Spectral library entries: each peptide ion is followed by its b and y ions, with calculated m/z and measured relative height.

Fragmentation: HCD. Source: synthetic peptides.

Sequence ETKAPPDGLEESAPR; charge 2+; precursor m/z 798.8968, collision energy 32
- mass=175.119;height=264 y1
- mass=272.172;height=162 y2
- mass=343.209;height=133 y3
- mass=359.193;height=834 b3
- mass=430.230;height=4001 b4
- mass=527.282;height=132 b5
- mass=535.759;height=652 y10++
- mass=559.283;height=205 y5
- mass=584.280;height=8622 b11++
- mass=584.286;height=8622 y11++
- mass=683.852;height=610 y13++
- mass=688.326;height=172 y6
- mass=734.376;height=804 y14++
- mass=796.384;height=142 b8
- mass=801.410;height=143 y7
- mass=858.432;height=2180 y8
- mass=973.458;height=556 y9
- mass=1070.511;height=2130 y10
- mass=1167.553;height=9999 b11
- mass=1167.564;height=9999 y11
- mass=1238.601;height=1929 y12

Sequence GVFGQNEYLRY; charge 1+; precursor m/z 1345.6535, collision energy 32
- mass=338.182;height=1996 y2
- mass=451.266;height=3457 y3
- mass=489.246;height=1217 b5
- mass=614.330;height=9999 y4
- mass=732.331;height=3405 b7
- mass=743.372;height=2109 y5
- mass=857.415;height=1908 y6
- mass=895.394;height=2553 b8
- mass=1008.479;height=2425 b9
- mass=1042.495;height=1313 y8
- mass=1164.580;height=7904 b10

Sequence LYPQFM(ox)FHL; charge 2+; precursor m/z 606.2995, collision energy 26
- mass=132.102;height=28 y1
- mass=269.161;height=85 y2
- mass=277.155;height=697 b2
- mass=416.229;height=68 y3
- mass=419.699;height=42 y6++
- mass=468.226;height=9999 y7++
- mass=502.266;height=15 b4
- mass=549.758;height=458 y8++
- mass=563.265;height=97 y4
- mass=710.333;height=599 y5
- mass=838.392;height=236 y6
- mass=935.444;height=3298 y7
- mass=1098.508;height=33 y8

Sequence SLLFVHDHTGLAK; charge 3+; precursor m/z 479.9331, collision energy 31
- mass=147.113;height=2663 y1
- mass=201.123;height=4882 b2
- mass=218.150;height=977 y2
- mass=314.207;height=488 b3
- mass=388.255;height=417 y4
- mass=439.728;height=5185 y8++
- mass=489.262;height=3635 y9++
- mass=554.283;height=530 b10++
- mass=562.796;height=4968 y10++
- mass=610.825;height=947 b11++
- mass=619.338;height=9999 y11++
- mass=626.362;height=1091 y6
- mass=741.389;height=1815 y7
- mass=878.448;height=2026 y8
- mass=977.516;height=695 y9

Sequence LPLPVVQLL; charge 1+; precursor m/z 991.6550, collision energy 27
- mass=211.144;height=1131 b2
- mass=324.228;height=1052 b3
- mass=373.245;height=975 y3
- mass=421.281;height=829 b4
- mass=520.349;height=3608 b5
- mass=619.418;height=5805 b6
- mass=668.434;height=9999 y6
- mass=747.476;height=7236 b7
- mass=781.518;height=1691 y7
- mass=860.560;height=9149 b8

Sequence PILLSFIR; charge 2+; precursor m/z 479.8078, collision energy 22
- mass=175.119;height=326 y1
- mass=211.144;height=7377 b2
- mass=288.203;height=134 y2
- mass=324.228;height=3283 b3
- mass=374.739;height=106 y6++
- mass=431.281;height=167 y7++
- mass=435.271;height=629 y3
- mass=437.312;height=1202 b4
- mass=522.303;height=3095 y4
- mass=524.344;height=269 b5
- mass=635.388;height=3589 y5
- mass=671.413;height=95 b6
- mass=748.472;height=9999 y6
- mass=784.497;height=75 b7
- mass=861.556;height=1017 y7

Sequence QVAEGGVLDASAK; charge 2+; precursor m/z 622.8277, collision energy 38
- mass=147.113;height=5200 y1
- mass=218.150;height=1717 y2
- mass=228.134;height=9999 b2
- mass=299.171;height=2008 b3
- mass=305.182;height=2780 y3
- mass=376.219;height=5078 y4
- mass=491.246;height=3325 y5
- mass=604.330;height=3120 y6
- mass=703.398;height=958 y7
- mass=760.420;height=1333 y8
- mass=817.441;height=6474 y9
- mass=946.484;height=3361 y10
- mass=1017.521;height=3379 y11

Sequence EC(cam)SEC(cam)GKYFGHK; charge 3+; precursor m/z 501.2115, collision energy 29
- mass=147.113;height=1647 y1
- mass=290.081;height=653 b2
- mass=326.166;height=188 y5++
- mass=341.193;height=529 y3
- mass=418.724;height=1128 y7++
- mass=488.262;height=1040 y4
- mass=498.740;height=3608 y8++
- mass=563.261;height=2556 y9++
- mass=606.777;height=9999 y10++
- mass=651.325;height=1128 y5
- mass=686.792;height=1047 y11++
- mass=836.441;height=406 y7

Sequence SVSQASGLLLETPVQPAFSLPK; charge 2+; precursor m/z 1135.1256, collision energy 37
- mass=147.113;height=1142 y1
- mass=187.108;height=3935 b2
- mass=244.166;height=8437 y2
- mass=274.140;height=452 b3
- mass=357.250;height=1283 y3
- mass=402.198;height=695 b4
- mass=444.282;height=2292 y4
- mass=473.235;height=1992 b5
- mass=591.350;height=2220 y5
- mass=617.289;height=900 b7
- mass=657.359;height=1215 y12++
- mass=730.373;height=1111 b8
- mass=759.440;height=9999 y7
- mass=843.457;height=685 b9
- mass=887.499;height=1260 y8
- mass=1083.620;height=3791 y10
- mass=1184.667;height=1810 y11
- mass=1313.710;height=1611 y12
- mass=1426.794;height=1041 y13
- mass=1539.878;height=1105 y14